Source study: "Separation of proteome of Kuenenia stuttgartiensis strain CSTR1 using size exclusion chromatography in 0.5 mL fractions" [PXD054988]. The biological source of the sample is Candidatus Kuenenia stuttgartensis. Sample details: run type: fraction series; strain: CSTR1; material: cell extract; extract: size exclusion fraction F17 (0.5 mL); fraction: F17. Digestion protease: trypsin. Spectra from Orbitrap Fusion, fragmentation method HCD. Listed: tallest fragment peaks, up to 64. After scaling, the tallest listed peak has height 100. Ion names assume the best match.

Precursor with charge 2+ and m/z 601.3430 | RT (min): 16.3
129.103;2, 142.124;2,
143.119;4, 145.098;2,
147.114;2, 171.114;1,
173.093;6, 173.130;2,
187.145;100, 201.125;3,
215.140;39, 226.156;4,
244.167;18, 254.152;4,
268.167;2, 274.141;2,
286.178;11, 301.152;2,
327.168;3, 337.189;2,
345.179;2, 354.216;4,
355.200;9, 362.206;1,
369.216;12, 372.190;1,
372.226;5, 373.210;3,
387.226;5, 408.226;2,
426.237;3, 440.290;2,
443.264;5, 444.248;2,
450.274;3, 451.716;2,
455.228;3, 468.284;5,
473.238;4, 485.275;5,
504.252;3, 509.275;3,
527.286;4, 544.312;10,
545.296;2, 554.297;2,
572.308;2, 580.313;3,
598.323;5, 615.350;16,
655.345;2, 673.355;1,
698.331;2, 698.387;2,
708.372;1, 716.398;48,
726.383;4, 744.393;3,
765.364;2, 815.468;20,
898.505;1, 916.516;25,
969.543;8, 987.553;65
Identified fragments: 147.114 is y(1) +K, 244.167 is y(2) +P, 372.226 is y(3) +Q, 443.264 is y(4) +A, 544.312 is y(5) +T, 615.350 is y(6) +A, 716.398 is y(7) +T, 815.468 is y(8) +V, 916.516 is y(9) +T, 987.553 is y(10) +A, 215.140 is b(2) +TI, 286.178 is b(3) +A, 387.226 is b(4) +T, 129.103 is y(1)-H2O, 226.156 is y(2)-H2O, 354.216 is y(3)-H2O, 355.200 is y(3)-NH3, 426.237 is y(4)-NH3, 527.286 is y(5)-NH3, 598.323 is y(6)-NH3, 698.387 is y(7)-H2O, 898.505 is y(9)-H2O, 969.543 is y(10)-H2O, 485.275 is y(10)-H2O++, 268.167 is b(3)-H2O, 369.216 is b(4)-H2O, 468.284 is b(5)-H2O, 187.145 is a(2), 145.098 is AT-CO internal, 173.093 is AT internal, 173.130 is TV-CO internal, 201.125 is TV internal, 274.141 is TAT internal, 301.152 is TAQ internal, 345.179 is TATA internal, 372.190 is ATAQ internal, 373.210 is ATVT internal
Likeliest peptide: TIATVTATAQPK
Reliability: very strong, 99%
Modified residues: none
Precursor error: +0.0 ppm
Explained intensity: 88%
Bonds covered: 10 of 11
Observed mass: 1200.671 Da
Residues whose order the peaks leave open: T1-I2